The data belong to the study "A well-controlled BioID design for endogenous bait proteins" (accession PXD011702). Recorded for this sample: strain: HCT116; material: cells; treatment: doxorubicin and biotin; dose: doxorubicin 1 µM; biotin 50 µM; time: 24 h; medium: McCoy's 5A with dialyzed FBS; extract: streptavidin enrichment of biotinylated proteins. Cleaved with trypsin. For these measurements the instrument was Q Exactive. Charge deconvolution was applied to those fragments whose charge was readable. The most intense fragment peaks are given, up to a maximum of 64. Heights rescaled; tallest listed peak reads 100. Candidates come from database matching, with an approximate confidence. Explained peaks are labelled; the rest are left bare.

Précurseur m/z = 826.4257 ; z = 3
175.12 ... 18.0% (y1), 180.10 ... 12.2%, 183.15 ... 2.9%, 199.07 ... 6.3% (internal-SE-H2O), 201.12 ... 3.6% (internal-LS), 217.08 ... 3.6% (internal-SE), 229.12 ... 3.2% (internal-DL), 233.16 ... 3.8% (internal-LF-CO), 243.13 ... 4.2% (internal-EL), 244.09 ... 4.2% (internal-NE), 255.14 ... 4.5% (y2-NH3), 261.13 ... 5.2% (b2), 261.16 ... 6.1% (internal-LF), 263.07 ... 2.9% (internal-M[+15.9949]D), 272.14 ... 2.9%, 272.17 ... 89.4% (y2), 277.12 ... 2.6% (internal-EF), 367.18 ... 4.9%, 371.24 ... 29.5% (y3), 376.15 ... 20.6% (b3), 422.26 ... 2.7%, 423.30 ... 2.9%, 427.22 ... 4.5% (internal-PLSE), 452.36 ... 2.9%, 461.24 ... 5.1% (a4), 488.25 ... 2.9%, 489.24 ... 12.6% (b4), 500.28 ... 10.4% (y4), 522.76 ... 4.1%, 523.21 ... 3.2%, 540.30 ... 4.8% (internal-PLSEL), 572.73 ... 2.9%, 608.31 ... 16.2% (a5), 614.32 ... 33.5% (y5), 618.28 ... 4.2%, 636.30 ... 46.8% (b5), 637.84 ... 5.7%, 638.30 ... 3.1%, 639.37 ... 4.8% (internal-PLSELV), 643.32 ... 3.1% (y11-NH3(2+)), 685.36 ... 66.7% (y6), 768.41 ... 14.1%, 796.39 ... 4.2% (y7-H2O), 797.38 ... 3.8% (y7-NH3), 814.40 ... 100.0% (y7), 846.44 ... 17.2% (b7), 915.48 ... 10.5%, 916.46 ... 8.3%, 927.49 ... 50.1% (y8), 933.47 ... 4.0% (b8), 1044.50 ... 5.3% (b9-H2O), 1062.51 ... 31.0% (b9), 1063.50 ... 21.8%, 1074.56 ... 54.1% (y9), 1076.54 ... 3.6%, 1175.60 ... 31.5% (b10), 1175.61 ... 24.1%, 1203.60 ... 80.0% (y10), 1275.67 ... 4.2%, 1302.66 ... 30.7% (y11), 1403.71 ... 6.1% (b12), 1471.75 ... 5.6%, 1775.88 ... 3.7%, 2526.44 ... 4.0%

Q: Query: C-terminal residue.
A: Arginine, written R.

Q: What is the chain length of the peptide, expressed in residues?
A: Residue count: 21.

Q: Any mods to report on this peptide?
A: Yes (oxidation on M2).

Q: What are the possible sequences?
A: LM[+15.9949]DLFPLSELVEFLEANEVPR
Match probability: 99%